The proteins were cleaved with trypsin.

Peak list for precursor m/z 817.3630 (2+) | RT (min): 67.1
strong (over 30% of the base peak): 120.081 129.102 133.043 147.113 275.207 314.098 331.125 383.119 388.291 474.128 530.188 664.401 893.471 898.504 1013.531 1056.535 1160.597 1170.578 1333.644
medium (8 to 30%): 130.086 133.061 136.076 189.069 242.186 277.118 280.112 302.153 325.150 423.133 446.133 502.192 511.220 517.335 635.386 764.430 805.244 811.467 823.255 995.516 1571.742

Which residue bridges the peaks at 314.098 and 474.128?
gap=160.030; residue=cysteine (C) with carbamidomethylation; residue mass=160.031

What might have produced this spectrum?
[Gln->pyro-Glu]-QSDC[Carbamidomethyl]FDSFFELKK (confident)

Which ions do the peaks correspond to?
y8 (1013.531), y1-18 (129.102), y7 (898.504), y9 (1160.597), F immonium (120.081), C(cam) immonium (133.043), y1 (147.113), b4 (474.128), y2 (275.207), b3 (314.098), y5 (664.401), y3 (388.291), a4 (446.133), y6 (811.467), y1-17 (130.086), y4 (517.335), int LK (242.186), int FE (277.118), b7 (823.255), int SFFE (511.220), y8-18 (995.516), b7-18 (805.244), int DC[Carbamidomethyl]F (423.133)
Probable second peptide in the scan: MGIYNYEEYLLAR (2+, m/z 817.90): b2 (189.069), b3 (302.153), y5 (635.386), y6 (764.430), y7 (893.471), y8 (1056.535), y9 (1170.578), y10 (1333.644)